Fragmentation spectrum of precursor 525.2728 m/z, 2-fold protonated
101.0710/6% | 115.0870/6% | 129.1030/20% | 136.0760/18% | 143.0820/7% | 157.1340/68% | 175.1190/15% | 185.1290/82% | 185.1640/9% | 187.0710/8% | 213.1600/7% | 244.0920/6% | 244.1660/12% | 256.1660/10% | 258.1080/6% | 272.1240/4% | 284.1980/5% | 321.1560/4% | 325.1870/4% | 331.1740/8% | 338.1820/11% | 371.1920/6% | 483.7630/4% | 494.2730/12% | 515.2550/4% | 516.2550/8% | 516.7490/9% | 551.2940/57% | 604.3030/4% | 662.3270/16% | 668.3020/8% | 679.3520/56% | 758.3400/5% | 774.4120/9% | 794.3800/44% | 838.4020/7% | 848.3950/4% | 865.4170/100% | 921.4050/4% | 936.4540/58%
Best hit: IAADQGGVYR
Assignment confidence: 0.99
Formula: C45H72N14O15
Precursor error: +0.8 ppm
Backbone bonds with an ion: 8 of 9
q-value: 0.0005
Observed mass: 1048.531 Da
Stretches of unproven order: G7-V8
Fragment ions:
865.4170: y8
185.1290: b2
157.1340: a2
936.4540: y9
551.2940: y5
679.3520: y6
794.3800: y7
136.0760: imm(Y)
662.3270: y6-17
175.1190: y1
494.2730: y4
338.1820: y2
256.1660: b3
187.0710: int AD
143.0820: int AA
101.0710: imm(Q)
244.0920: int DQ
115.0870: int AA-28
371.1920: b4
258.1080: int AAD
321.1560: y2-17
848.3950: y8-17

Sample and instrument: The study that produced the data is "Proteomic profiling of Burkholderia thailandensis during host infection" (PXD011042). Species in the dataset: Homo sapiens and Burkholderia thailandensis. Sample conditions: extract: total lysate (input); fraction: gel band 9. Protein digestion was performed with trypsin. Instrument for these spectra: Q Exactive.